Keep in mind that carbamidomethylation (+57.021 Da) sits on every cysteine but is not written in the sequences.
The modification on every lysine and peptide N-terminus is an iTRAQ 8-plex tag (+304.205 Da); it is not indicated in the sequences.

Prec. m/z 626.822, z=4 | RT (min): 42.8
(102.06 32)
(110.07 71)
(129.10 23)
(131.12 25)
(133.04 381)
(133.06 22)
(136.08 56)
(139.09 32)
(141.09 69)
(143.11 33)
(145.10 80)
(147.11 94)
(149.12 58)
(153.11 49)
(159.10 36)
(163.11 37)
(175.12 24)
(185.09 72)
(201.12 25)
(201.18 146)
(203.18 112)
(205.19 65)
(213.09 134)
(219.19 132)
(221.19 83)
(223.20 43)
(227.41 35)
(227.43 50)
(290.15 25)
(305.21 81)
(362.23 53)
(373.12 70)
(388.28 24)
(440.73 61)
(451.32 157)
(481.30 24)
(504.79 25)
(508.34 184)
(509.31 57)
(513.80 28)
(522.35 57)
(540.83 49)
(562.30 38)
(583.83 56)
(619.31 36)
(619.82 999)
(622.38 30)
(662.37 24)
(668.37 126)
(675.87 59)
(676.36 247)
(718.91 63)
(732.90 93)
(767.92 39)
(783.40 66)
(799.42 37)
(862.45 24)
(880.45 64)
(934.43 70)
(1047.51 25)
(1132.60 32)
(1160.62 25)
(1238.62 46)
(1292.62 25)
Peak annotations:
* 451.32 = y1
* 508.34 = y2
* 668.37 = y3
* 783.40 = y4
* 880.45 = y5
* 440.73 = y5^2
* 362.23 = b1
* 509.31 = b2
* 622.38 = b3
* 504.79 = b6^2
* 562.30 = b7^2
* 1238.62 = b8
* 619.82 = b8^2
* 676.36 = b9^2
* 732.90 = b10^2
* 862.45 = y5-18
* 481.30 = a2
* 185.09 = internal PD-28
* 213.09 = internal PD
* 102.06 = imm E
* 133.04 = imm C(cam)
Possible peptides:
1. GFLTERDDILCPDCGK: secure
Chemical formula: C93[13C]14H174N28[15N]2O34S2; Monoisotopic mass: 2503.2661 Da; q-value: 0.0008; Precursor neutral mass: 2503.259 Da; Order not fixed by the main ion series: T4-R6

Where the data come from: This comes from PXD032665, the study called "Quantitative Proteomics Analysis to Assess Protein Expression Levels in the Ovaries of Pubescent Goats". The sample material stems from Capra hircus. The sample: strain: Anhui white goat; material: ovary; itraq mix: prepubertal and pubertal ovaries. The proteins underwent trypsin digestion. Acquired on Q Exactive HF.